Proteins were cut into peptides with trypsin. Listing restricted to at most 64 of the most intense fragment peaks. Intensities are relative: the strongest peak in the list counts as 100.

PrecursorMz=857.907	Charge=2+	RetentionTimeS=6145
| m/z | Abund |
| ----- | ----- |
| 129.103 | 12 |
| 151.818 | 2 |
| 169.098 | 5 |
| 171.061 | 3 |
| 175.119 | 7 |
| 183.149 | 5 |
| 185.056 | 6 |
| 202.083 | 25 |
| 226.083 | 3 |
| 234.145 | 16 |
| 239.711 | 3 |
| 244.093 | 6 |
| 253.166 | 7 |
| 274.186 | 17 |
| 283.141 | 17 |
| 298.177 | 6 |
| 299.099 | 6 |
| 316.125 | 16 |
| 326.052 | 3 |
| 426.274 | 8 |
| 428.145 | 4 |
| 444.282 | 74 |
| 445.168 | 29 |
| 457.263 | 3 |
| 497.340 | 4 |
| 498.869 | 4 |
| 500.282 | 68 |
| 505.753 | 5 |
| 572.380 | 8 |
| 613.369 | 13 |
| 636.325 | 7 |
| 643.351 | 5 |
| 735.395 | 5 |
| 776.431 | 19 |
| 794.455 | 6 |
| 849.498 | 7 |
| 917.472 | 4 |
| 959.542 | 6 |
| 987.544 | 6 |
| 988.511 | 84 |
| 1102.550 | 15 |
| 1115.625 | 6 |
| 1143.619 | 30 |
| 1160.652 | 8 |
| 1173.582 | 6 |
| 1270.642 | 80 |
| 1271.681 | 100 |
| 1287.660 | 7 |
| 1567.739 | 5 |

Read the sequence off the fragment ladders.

With m/z 857.907 and charge 2+, the precursor has a neutral mass of 1713.799 Da.

The y series is read from the C-terminus and starts from water plus a proton (19.018):
y1 175.119: +156.101 = R
y2 274.186: +99.067 = V
y4 500.282: +226.096 = a mass that would fit E + P
y5 613.369: +113.087 = L/I
y6 776.431: +163.062 = Y
y8 988.511: +212.080 = a mass that would fit D + P
y9 1102.550: +114.039 = N
y10 1173.582: +71.032 = A
y11 1270.642: +97.060 = P
Spacing between the final y ion and MH+: 444.16 = a gap of unknown composition

Reading from the N-terminal end, the b series starts at a proton (1.007):
b2 202.083: +201.076 = a mass that would fit N + S
b3 316.125: +114.042 = N
b4 445.168: +129.043 = E

From these steps alone: <gap 201.076>NEPAN<gap 212.080>YL<gap 226.096>VR. Each L may be isoleucine.

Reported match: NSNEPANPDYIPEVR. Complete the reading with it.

201.076: NS, 201.075 by calculation
212.080: PD, 212.080 by calculation
226.096: PE, 226.095 by calculation
Whole peptide: calculated 1713.796 Da, measured 1713.799.

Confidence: confident, 99%
Matched peaks:
- y8, 988.51
- y11, 1270.64
- y4, 500.28
- b4, 445.17
- b2, 202.08
- y6, 776.43
- int. PAN, 283.14
- y2, 274.19
- b3, 316.13
- y9, 1102.55
- y5, 613.37
- y1, 175.12
- int. NE, 244.09
- b2-NH3, 185.06
- y10, 1173.58
- b3-NH3, 299.10
- int. PA, 169.10
- b4-NH3, 428.15
- int. NE-H2O, 226.08